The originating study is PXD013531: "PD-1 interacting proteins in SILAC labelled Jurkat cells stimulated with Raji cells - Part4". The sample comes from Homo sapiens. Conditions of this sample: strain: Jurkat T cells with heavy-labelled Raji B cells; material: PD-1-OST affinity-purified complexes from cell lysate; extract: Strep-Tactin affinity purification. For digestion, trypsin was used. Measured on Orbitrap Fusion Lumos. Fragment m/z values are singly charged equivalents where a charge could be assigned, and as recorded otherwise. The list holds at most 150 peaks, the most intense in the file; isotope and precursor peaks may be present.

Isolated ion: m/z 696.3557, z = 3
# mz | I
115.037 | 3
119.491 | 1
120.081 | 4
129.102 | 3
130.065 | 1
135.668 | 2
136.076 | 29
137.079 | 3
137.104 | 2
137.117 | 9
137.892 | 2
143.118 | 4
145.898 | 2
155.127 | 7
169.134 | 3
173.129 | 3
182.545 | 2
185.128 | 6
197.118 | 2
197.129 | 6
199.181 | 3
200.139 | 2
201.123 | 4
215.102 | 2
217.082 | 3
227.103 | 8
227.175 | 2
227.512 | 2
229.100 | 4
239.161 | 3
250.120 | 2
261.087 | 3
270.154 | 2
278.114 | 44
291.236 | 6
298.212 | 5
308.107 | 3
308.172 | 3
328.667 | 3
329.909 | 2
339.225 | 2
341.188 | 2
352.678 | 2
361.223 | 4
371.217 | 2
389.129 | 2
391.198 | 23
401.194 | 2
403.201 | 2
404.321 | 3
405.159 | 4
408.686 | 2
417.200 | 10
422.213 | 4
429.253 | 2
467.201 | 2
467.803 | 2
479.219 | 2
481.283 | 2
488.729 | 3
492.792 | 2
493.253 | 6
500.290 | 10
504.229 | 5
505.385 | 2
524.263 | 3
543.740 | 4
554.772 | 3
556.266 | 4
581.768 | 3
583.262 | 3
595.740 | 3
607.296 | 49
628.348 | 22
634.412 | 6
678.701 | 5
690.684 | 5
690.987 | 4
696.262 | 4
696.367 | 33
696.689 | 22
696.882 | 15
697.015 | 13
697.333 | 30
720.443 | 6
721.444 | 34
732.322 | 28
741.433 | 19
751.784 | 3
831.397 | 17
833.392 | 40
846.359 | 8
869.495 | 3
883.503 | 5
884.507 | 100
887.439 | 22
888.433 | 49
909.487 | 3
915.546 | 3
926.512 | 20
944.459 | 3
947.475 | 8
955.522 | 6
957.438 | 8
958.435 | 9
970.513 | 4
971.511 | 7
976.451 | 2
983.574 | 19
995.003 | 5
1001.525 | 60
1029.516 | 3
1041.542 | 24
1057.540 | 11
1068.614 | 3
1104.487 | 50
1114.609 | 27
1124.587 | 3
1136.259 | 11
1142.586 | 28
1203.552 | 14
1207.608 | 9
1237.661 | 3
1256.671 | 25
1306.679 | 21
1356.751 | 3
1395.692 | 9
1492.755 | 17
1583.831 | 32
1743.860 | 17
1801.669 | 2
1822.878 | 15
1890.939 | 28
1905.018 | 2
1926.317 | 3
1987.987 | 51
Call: VPFC[Carbamidomethyl]PMVGSEVYSTEIK[Label:13C(6)15N(2)]K[Label:13C(6)15N(2)]
Chance of being right: 99%
Alternative assignments: none
PTMs: carbamidomethylation on C4, a heavy SILAC label on K17 and a heavy SILAC label on K18
Chemical formula: C81[13C]12H147N17[15N]4O28S2
Error: +0.1 ppm
Share of listed intensity explained: 38%
Backbone bonds with an ion: 13 of 17
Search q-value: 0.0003
Protein: RuvB-like 1 (RUVBL1, Q9Y265)
Protein positions: 91-108
Organism: Homo sapiens
Observed mass: 2086.045 Da
Fragment ions: 884.507 y7+, 1987.987 y17+, 1104.487 b10+, 721.444 y6+, 1583.831 y14+, 136.076 Y immonium, 732.322 b6+, 1890.939 y16+, 1256.671 y11+, 983.574 y8+, 1743.860 y15+, 831.397 b7+, 1203.552 b11+, 958.435 b9-H2O+ iso1, 137.117 y1-H2O+, 957.438 b9-H2O+, 155.127 y1+, 197.129 b2+, 291.236 y2+, 634.412 y5+, 504.229 b4+, 690.684 prec-NH3+++, 405.159 internal PFC[Carbamidomethyl], 361.223 y6++, 120.081 F immonium, 229.100 internal PM, 308.107 internal FC[Carbamidomethyl], 137.079 Y immonium iso1, 404.321 y3+, 169.134 a2+, 217.082 internal SE, 389.129 internal C[Carbamidomethyl]PM